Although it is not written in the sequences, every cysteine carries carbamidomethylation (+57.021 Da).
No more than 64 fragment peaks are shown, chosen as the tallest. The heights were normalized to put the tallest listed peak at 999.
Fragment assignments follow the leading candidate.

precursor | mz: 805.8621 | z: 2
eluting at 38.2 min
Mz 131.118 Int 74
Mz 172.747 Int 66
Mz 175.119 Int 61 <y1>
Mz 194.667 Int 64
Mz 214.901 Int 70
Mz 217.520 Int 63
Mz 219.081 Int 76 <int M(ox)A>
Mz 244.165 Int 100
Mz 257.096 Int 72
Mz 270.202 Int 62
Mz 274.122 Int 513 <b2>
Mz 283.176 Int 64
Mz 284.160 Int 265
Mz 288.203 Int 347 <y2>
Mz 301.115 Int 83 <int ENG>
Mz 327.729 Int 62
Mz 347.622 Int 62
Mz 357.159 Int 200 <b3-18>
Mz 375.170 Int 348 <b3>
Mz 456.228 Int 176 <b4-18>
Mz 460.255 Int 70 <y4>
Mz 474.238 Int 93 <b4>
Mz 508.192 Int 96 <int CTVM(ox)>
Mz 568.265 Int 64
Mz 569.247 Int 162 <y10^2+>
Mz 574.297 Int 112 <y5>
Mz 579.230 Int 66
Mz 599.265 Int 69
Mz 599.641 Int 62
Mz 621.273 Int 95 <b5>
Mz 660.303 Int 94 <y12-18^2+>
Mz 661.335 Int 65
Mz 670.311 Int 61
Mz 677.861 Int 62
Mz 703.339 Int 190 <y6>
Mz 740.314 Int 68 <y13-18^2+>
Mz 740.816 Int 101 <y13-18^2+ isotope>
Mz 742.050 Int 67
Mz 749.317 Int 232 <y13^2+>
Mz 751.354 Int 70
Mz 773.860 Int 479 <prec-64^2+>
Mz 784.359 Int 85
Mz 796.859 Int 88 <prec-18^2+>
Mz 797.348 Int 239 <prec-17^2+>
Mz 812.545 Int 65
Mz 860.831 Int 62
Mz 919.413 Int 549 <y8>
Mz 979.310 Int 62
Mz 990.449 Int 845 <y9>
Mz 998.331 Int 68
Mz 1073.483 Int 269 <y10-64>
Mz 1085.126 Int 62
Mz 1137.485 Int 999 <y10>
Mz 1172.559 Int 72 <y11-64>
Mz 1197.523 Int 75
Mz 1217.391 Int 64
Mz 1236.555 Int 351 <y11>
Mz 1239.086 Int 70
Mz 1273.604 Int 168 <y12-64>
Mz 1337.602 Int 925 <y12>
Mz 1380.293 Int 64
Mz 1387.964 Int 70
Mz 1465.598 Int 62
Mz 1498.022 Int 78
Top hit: ICTVM(ox)ADTENGDLR
ID confidence: very strong
Mods: oxidation on M5; Theoretical neutral mass: 1609.7076 Da; Mass error: +1.3 ppm; Explained intensity: 76%; Bond coverage: 11 of 13; Observed mass: 1609.710 Da; Residues whose order the peaks leave open: D7-T8, G11-D12

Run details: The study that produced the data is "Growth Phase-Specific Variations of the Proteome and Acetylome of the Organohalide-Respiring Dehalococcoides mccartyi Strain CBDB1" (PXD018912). Taxonomy: Dehalococcoides mccartyi CBDB1. Sample details: strain: CBDB1; material: cells; medium: carbonate-buffered synthetic medium with acetate, hydrogen and 1,2,3-trichlorobenzene. Enzyme: trypsin.